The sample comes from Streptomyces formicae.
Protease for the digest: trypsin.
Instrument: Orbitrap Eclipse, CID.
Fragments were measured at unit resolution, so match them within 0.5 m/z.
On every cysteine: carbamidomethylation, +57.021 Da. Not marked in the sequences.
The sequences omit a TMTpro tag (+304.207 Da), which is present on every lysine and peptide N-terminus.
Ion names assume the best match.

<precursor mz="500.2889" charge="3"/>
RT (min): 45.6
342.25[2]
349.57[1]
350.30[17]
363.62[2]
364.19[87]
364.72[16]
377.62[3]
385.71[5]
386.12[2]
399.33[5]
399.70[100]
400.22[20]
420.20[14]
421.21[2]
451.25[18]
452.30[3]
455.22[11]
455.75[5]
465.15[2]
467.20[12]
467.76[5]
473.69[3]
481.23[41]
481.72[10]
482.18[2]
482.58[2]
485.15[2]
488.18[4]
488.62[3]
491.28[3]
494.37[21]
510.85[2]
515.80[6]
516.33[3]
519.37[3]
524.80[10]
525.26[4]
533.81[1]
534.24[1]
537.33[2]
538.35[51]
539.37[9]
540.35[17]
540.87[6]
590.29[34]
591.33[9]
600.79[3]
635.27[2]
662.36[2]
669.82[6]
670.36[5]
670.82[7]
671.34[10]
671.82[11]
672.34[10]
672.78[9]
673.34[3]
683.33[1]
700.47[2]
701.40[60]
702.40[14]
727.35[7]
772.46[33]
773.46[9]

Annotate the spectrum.
451.25 [y1]; 538.35 [y2]; 701.40 [y3]; 772.46 [y4]; 455.22 [y5^2+]; 540.35 [y7^2+]; 420.20 [b1]; 519.37 [b2]; 590.29 [b3]; 727.35 [b4]; 364.19 [b4^2+]; 399.70 [b5^2+]; 481.23 [b6^2+]; 524.80 [b7^2+]; 494.37 [precursor-H2O^3+]; 421.21 [b1 iso1]; 452.30 [y1 iso1]; 539.37 [y2 iso1]; 591.33 [b3 iso1]; 702.40 [y3 iso1]; 773.46 [y4 iso1]

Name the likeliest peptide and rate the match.
DVAHAYSK - confident

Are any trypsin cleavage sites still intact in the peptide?
None.

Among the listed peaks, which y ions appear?
y1, y2, y3, y4, y5 and y7.

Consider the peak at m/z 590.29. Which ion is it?
The peak at m/z 590.29 belongs to b3, i.e. the first 3 residues (DVA), charge 1+.